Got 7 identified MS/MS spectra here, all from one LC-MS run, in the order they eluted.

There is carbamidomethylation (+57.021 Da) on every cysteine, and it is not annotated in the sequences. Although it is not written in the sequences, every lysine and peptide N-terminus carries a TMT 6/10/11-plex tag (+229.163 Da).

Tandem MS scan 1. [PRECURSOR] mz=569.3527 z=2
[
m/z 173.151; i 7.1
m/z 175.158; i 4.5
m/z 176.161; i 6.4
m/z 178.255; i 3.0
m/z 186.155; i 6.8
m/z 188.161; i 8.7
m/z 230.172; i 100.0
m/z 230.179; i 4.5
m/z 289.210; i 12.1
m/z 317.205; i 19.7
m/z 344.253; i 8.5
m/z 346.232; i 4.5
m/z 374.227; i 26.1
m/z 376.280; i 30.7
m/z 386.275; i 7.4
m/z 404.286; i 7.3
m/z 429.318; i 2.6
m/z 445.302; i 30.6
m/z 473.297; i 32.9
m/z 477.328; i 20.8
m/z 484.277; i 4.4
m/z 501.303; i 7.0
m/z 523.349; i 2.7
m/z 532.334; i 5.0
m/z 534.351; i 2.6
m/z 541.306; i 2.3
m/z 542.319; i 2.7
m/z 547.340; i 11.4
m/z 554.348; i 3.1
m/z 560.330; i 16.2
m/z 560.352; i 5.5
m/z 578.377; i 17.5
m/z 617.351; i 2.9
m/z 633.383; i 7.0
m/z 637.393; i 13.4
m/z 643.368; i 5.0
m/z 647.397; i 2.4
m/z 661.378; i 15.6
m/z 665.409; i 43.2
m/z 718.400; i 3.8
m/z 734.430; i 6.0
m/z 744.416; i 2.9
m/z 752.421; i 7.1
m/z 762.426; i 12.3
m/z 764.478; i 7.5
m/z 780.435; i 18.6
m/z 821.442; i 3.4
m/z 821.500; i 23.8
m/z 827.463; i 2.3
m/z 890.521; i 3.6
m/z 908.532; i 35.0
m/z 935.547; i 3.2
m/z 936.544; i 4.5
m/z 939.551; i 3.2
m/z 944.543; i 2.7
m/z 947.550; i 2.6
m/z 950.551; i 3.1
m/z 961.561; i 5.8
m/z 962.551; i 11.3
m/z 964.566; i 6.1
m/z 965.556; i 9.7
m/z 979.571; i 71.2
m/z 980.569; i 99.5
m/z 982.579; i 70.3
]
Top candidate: SGVSTTK
Match probability: 0.99
Alternative assignments: nothing close
Precursor error: +8.9 ppm
Backbone bonds with an ion: 6 of 6
Precursor neutral mass: 1136.691 Da
Peak labels: 376.28 = y1 +K, 477.33 = y2 +T, 578.38 = y3 +T, 665.41 = y4 +S, 764.48 = y5 +V, 821.50 = y6 +G, 317.21 = b1 +S, 374.23 = b2 +G, 473.30 = b3 +V, 560.33 = b4 +S, 661.38 = b5 +T, 762.43 = b6 +T, 647.40 = y4-H2O, 542.32 = b4-H2O, 643.37 = b5-H2O, 744.42 = b6-H2O, 289.21 = a1, 346.23 = a2, 445.30 = a3, 532.33 = a4, 633.38 = a5, 734.43 = a6, 560.35 = precursor-H2O++, 230.17 = intact tag

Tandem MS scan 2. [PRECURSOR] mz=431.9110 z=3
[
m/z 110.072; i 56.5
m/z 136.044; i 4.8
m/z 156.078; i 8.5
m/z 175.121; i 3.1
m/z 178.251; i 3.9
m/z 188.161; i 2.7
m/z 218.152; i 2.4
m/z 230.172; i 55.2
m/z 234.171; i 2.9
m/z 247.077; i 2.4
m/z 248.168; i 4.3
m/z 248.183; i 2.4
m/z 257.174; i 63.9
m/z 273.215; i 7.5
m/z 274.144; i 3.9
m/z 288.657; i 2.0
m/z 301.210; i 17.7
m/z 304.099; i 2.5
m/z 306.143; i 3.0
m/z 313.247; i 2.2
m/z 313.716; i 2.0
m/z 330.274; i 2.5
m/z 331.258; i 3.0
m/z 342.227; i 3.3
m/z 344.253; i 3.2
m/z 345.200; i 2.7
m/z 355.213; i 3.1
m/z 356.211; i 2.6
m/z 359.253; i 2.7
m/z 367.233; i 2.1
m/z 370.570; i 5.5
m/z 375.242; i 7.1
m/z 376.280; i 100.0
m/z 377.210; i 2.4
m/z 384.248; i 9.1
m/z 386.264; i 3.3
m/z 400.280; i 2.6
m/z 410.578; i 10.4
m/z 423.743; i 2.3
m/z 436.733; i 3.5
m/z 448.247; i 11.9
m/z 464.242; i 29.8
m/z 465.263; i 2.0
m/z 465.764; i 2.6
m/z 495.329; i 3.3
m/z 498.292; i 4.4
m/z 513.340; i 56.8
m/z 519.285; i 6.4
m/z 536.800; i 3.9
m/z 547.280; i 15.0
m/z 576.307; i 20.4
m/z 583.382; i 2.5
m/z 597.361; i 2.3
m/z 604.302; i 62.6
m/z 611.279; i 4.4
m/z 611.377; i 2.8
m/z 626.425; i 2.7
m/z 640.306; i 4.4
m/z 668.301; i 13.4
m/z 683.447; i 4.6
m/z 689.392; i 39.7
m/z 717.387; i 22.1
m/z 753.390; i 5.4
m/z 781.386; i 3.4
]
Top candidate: AM[Oxidation]M[Dioxidation]GLHK
Match probability: 0.90
Alternative assignments: nothing close
Precursor error: +9.7 ppm
Backbone bonds with an ion: 6 of 6
Precursor neutral mass: 1292.711 Da
Peak labels: 376.28 = y1 +K, 513.34 = y2 +H, 257.17 = y2++, 626.43 = y3 +L, 313.72 = y3++, 683.45 = y4 +G, 342.23 = y4++, 423.74 = y5++ +M[Dioxidation], 301.21 = b1 +A, 448.25 = b2 +M[Oxidation], 611.28 = b3 +M[Dioxidation], 668.30 = b4 +G, 781.39 = b5 +L, 359.25 = y1-NH3, 495.33 = y2-H2O, 384.25 = b2-CH4SO, 547.28 = b3-CH4SO, 604.30 = b4-CH4SO, 717.39 = b5-CH4SO, 273.22 = a1, 640.31 = a4, 753.39 = a5, 410.58 = precursor-CH4SO+++, 110.07 = immonium H, 230.17 = intact tag

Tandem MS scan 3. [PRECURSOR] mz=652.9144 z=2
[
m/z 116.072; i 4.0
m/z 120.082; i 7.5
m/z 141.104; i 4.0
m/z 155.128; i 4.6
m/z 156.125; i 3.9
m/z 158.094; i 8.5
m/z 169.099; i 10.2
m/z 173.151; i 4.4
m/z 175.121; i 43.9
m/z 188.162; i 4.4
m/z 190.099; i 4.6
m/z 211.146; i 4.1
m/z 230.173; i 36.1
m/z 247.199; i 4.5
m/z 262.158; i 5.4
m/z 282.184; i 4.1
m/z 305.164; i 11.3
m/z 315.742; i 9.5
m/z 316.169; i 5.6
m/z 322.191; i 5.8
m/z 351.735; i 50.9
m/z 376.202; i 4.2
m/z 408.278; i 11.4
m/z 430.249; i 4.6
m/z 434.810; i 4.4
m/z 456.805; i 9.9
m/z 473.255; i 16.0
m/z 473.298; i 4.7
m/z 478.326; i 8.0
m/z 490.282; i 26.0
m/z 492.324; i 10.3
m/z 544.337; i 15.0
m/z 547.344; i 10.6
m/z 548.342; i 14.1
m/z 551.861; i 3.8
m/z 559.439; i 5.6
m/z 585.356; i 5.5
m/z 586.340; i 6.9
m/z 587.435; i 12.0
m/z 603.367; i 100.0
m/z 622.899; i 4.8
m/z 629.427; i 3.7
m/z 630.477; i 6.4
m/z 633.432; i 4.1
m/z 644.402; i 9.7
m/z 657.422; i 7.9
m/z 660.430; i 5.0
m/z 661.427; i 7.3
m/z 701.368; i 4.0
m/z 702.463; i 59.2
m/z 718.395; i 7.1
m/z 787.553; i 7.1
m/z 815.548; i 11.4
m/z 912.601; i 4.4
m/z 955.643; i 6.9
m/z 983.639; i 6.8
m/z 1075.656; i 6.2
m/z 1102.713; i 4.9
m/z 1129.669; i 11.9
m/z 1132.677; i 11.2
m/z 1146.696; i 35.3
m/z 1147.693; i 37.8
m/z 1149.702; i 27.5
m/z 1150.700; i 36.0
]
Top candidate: KDLPAFR
Match probability: 0.99
Alternative assignments: nothing close
Precursor error: +9.5 ppm
Backbone bonds with an ion: 6 of 6
Precursor neutral mass: 1303.814 Da
Peak labels: 175.12 = y1 +R, 322.19 = y2 +F, 490.28 = y4 +PA, 603.37 = y5 +L, 718.40 = y6 +D, 587.44 = b1 +K, 702.46 = b2 +D, 815.55 = b3 +L, 912.60 = b4 +P, 456.81 = b4++, 983.64 = b5 +A, 492.32 = b5++, 158.09 = y1-NH3, 305.16 = y2-NH3, 376.20 = y3-NH3, 473.26 = y4-NH3, 586.34 = y5-NH3, 701.37 = y6-NH3, 559.44 = a1, 787.55 = a3, 955.64 = a5, 644.40 = precursor-NH3++, 141.10 = PA-CO internal, 169.10 = PA internal, 211.15 = LP internal, 282.18 = LPA internal, 316.17 = PAF internal, 120.08 = immonium F, 230.17 = intact tag

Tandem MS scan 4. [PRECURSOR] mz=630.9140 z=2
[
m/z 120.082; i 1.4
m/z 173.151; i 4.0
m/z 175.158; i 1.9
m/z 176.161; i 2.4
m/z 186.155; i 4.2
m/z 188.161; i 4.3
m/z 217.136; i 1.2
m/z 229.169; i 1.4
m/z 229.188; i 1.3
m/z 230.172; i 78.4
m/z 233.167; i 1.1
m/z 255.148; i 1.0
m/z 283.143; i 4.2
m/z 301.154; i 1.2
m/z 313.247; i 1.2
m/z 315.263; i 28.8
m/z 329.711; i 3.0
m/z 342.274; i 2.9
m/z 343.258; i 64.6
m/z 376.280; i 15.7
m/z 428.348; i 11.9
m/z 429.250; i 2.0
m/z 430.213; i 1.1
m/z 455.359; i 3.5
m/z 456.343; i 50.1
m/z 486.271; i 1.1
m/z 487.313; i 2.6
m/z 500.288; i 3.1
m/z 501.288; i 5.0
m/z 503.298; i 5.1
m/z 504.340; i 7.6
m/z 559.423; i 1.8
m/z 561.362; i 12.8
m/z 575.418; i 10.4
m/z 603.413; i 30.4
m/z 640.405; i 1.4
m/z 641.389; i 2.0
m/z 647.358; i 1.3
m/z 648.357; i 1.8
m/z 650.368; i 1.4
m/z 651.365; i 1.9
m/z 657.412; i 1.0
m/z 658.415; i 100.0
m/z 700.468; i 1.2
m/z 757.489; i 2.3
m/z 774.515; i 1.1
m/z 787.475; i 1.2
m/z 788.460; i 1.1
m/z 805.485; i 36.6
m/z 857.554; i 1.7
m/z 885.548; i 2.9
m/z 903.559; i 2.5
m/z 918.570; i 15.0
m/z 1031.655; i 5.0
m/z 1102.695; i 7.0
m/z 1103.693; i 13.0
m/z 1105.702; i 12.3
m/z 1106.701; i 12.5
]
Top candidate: LIFPGQK
Match probability: 0.99
Alternative assignments: nothing close
Precursor error: +10.1 ppm
Backbone bonds with an ion: 6 of 6
Precursor neutral mass: 1259.813 Da
Peak labels: 376.28 = y1 +K, 504.34 = y2 +Q, 561.36 = y3 +G, 658.42 = y4 +P, 329.71 = y4++, 805.49 = y5 +F, 918.57 = y6 +I, 343.26 = b1 +L, 456.34 = b2 +I, 603.41 = b3 +F, 700.47 = b4 +P, 757.49 = b5 +G, 885.55 = b6 +Q, 487.31 = y2-NH3, 640.41 = y4-H2O, 641.39 = y4-NH3, 788.46 = y5-NH3, 315.26 = a1, 428.35 = a2, 575.42 = a3, 857.55 = a6, 283.14 = PGQ internal, 430.21 = FPGQ internal, 120.08 = immonium F, 230.17 = intact tag

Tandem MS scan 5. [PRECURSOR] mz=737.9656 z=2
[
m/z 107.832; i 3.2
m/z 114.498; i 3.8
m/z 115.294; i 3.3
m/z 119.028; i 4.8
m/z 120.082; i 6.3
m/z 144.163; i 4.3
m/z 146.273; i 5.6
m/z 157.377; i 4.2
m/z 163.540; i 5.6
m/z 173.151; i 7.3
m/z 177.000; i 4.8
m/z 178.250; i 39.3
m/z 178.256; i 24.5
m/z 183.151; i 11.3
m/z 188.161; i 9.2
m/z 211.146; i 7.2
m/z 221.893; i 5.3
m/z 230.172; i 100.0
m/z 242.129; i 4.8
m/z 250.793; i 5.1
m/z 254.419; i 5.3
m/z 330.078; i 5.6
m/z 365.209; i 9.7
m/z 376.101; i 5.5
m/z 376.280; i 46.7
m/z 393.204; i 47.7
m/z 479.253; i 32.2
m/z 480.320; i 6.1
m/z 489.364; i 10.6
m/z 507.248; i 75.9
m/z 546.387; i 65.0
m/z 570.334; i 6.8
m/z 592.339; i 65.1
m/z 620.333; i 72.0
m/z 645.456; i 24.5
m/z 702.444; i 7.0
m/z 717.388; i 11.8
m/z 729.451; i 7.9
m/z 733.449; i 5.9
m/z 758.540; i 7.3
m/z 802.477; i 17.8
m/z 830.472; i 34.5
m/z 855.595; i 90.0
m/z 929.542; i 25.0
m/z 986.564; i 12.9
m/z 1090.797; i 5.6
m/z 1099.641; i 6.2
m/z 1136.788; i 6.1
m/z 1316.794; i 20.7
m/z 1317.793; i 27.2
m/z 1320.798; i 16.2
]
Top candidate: M[Dioxidation]NLPLVGLK
Match probability: 0.90
Alternative assignments: nothing close
Precursor error: +11.6 ppm
Backbone bonds with an ion: 8 of 8
Precursor neutral mass: 1473.917 Da
Peak labels: 376.28 = y1 +K, 489.36 = y2 +L, 546.39 = y3 +G, 645.46 = y4 +V, 758.54 = y5 +L, 855.60 = y6 +P, 393.20 = b1 +M[Dioxidation], 507.25 = b2 +N, 620.33 = b3 +L, 717.39 = b4 +P, 830.47 = b5 +L, 929.54 = b6 +V, 986.56 = b7 +G, 1099.64 = b8 +L, 365.21 = a1, 479.25 = a2, 592.34 = a3, 802.48 = a5, 729.45 = precursor-NH3++, 183.15 = LP-CO internal, 211.15 = LP internal, 480.32 = PLVGL internal, 230.17 = intact tag

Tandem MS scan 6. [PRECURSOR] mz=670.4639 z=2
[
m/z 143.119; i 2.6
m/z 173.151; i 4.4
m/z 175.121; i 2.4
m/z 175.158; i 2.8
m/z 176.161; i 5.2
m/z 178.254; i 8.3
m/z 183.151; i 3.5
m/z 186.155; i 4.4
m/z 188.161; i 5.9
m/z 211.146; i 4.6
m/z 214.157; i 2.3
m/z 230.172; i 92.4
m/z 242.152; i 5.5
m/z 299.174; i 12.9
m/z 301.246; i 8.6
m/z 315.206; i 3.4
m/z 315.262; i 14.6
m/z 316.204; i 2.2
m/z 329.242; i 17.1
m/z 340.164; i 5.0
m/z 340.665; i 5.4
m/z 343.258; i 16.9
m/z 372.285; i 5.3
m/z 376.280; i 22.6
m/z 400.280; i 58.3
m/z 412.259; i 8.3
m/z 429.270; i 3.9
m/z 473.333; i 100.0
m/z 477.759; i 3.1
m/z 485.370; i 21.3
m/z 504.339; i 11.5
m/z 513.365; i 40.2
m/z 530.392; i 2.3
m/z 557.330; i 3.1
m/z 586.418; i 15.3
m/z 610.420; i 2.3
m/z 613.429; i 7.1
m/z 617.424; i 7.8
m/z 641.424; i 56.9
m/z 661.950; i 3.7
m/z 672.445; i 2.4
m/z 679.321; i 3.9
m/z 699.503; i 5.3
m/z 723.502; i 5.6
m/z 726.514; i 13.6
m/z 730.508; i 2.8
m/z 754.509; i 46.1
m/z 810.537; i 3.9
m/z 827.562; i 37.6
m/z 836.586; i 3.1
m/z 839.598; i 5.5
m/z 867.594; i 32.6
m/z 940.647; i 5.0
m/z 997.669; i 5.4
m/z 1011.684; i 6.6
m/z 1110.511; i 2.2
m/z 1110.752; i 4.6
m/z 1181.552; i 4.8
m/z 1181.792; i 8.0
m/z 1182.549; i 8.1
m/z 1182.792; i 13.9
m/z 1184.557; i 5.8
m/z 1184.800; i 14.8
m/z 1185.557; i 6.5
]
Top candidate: LGIQIIPK
Match probability: 0.99
Alternative assignments: nothing close
Precursor error: +9.5 ppm
Backbone bonds with an ion: 7 of 7
Precursor neutral mass: 1338.913 Da
Peak labels: 376.28 = y1 +K, 473.33 = y2 +P, 586.42 = y3 +I, 699.50 = y4 +I, 827.56 = y5 +Q, 940.65 = y6 +I, 997.67 = y7 +G, 343.26 = b1 +L, 400.28 = b2 +G, 513.37 = b3 +I, 641.42 = b4 +Q, 754.51 = b5 +I, 867.59 = b6 +I, 810.54 = y5-NH3, 315.26 = a1, 372.29 = a2, 485.37 = a3, 613.43 = a4, 726.51 = a5, 839.60 = a6, 661.95 = precursor-NH3++, 183.15 = IP-CO internal, 211.15 = IP internal, 214.16 = IQ-CO internal, 242.15 = IQ internal, 299.17 = GIQ internal, 412.26 = GIQI internal, 230.17 = intact tag

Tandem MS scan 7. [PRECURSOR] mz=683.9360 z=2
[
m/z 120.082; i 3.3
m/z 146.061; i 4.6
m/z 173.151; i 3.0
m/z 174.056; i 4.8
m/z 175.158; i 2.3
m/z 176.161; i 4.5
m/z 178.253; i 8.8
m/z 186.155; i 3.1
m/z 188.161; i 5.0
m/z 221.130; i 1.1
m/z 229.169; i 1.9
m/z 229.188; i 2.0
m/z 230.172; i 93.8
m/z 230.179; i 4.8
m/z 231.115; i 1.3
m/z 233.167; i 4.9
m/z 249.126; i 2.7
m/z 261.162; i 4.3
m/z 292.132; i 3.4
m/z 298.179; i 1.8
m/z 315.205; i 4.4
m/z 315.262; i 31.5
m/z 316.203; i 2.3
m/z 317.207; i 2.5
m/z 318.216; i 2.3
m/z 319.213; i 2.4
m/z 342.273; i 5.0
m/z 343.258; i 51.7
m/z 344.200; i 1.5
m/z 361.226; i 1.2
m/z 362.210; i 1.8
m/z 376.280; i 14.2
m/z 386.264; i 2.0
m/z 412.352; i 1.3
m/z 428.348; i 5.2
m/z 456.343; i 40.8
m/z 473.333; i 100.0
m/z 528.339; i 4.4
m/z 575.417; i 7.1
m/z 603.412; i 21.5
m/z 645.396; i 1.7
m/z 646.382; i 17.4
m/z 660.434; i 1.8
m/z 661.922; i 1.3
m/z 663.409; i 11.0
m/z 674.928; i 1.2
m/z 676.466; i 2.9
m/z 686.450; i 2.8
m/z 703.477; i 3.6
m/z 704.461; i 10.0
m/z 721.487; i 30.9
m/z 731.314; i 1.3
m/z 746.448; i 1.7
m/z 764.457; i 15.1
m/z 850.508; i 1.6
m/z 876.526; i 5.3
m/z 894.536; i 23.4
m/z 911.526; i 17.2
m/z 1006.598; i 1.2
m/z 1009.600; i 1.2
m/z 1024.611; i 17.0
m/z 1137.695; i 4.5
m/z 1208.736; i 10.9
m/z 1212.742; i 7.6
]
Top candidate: ILFTW[Trp->Kynurenin]PK
Match probability: 0.90
Alternative assignments: nothing close
Precursor error: +10.9 ppm
Backbone bonds with an ion: 6 of 6
Precursor neutral mass: 1365.857 Da
Peak labels: 376.28 = y1 +K, 473.33 = y2 +P, 663.41 = y3 +W[Trp->Kynurenin], 764.46 = y4 +T, 911.53 = y5 +F, 1024.61 = y6 +L, 343.26 = b1 +I, 456.34 = b2 +L, 603.41 = b3 +F, 704.46 = b4 +T, 894.54 = b5 +W[Trp->Kynurenin], 645.40 = y3-H2O, 646.38 = y3-NH3, 746.45 = y4-H2O, 1006.60 = y6-H2O, 686.45 = b4-H2O, 876.53 = b5-H2O, 315.26 = a1, 428.35 = a2, 575.42 = a3, 676.47 = a4, 674.93 = precursor-H2O++, 221.13 = FT-CO internal, 231.12 = FT-H2O internal, 233.17 = LF-CO internal, 249.13 = FT internal, 261.16 = LF internal, 292.13 = TW[Trp->Kynurenin] internal, 344.20 = LFT-H2O internal, 362.21 = LFT internal, 120.08 = immonium F, 230.17 = intact tag

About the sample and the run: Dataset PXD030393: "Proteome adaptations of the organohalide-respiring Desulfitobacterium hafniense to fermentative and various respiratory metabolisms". Origin (species): Desulfitobacterium hafniense DCB-2. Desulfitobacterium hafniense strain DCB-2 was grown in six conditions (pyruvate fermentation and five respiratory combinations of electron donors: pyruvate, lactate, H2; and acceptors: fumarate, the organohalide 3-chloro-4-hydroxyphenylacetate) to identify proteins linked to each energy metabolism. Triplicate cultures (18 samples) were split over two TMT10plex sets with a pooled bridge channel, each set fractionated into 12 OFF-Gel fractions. Proteolysis was carried out with trypsin. Fragmentation by HCD; spectra measured on Orbitrap Fusion Lumos.